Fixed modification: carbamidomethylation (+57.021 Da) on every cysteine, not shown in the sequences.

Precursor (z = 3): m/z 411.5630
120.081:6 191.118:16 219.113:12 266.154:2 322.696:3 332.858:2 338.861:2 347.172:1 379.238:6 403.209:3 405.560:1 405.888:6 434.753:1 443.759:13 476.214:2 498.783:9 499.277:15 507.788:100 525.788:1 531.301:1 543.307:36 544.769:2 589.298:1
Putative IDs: {"FAQEIINKNR": 0.99}
Mods: none
Bond coverage: 6 of 9
Neutral mass: 1231.667 Da
Peaks accounted for: 507.788 (y8++); 543.307 (y9++); 191.118 (a2); 499.277 (y8-NH3++); 443.759 (y7++); 219.113 (b2); 498.783 (y8-H2O++); 120.081 (imm. F); 379.238 (y6++); 405.888 (p-NH3+++); 322.696 (y5++); 338.861 (y8+++); 476.214 (b4); 266.154 (y4++); 531.301 (y4); 405.560 (p-H2O+++); 347.172 (b3); 434.753 (y7-H2O++); 589.298 (b5)

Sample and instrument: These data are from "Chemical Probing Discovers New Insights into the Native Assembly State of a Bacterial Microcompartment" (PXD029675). The sample was prepared from Salmonella enterica subsp. enterica serovar Typhimurium str. LT2. Conditions of this sample: strain: LT2; treatment: DSSO cross-linker. Enzyme: trypsin. Acquisition details: instrument Orbitrap Fusion Lumos, fragmentation CID.